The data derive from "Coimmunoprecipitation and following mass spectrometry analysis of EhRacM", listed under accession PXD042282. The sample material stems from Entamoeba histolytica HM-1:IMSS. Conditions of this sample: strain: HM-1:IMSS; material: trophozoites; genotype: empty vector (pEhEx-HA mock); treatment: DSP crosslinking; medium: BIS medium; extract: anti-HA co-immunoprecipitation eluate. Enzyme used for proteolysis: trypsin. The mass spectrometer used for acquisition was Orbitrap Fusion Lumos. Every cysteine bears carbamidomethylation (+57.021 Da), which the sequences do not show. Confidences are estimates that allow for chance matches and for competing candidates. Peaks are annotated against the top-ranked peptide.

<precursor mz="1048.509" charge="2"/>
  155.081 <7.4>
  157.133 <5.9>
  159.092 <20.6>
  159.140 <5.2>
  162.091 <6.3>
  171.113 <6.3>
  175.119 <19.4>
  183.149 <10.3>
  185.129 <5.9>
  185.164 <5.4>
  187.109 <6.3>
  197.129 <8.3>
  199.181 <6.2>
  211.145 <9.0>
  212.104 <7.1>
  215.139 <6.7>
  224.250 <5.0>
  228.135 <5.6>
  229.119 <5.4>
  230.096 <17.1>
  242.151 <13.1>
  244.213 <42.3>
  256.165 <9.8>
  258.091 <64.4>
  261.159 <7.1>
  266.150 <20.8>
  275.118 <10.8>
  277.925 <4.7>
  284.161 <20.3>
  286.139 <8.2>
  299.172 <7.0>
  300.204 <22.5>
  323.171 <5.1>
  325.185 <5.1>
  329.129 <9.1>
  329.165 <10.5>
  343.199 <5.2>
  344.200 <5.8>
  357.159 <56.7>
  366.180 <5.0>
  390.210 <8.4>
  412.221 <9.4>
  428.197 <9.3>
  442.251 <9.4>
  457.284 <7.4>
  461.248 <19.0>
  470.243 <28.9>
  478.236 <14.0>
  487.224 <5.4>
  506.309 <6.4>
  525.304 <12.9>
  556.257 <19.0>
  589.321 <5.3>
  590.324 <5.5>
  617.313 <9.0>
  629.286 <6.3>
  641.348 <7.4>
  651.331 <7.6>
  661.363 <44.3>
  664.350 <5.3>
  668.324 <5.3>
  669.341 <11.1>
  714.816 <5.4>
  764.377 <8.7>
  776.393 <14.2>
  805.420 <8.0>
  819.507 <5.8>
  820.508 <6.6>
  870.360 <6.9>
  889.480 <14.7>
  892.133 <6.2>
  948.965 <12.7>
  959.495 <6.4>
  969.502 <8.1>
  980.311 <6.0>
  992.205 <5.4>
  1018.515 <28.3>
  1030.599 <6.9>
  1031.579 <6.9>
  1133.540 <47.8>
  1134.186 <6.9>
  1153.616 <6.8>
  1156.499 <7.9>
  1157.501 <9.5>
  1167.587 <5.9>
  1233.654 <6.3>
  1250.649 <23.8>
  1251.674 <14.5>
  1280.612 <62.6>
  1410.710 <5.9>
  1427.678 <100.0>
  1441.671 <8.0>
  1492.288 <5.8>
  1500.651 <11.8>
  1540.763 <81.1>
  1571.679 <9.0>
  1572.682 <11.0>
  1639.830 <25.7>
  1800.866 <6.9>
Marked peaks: 175.119 (y1 +R), 390.210 (y3 +QS), 461.248 (y4 +A), 661.363 (y6 +SI), 776.393 (y7 +D), 889.480 (y8 +L), 1018.515 (y9 +E), 1133.540 (y10 +D), 1280.612 (y11 +F), 1427.678 (y12 +F), 1540.763 (y13 +L), 1639.830 (y14 +V), 948.965 (y16(2+) +PC), 556.257 (b6), 669.341 (b7 +L), 651.331 (b7-18), 641.348 (a7), 329.129 (int(APC)), 357.159 (int(PCV)), 428.197 (int(APCV)), 470.243 (int(PCVL)), 617.313 (int(PCVLF)), 764.377 (int(PCVLFF))
ID: GAAPCVLFFDELDSIAQSR
Estimated confidence: 99%
Molecular formula: C92H142N24O30S
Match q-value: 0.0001
Taxon: Entamoeba histolytica
Observed mass: 2095.003 Da
Residues whose order the peaks leave open: G1-A3, P4-C5, S14-I15, Q17-S18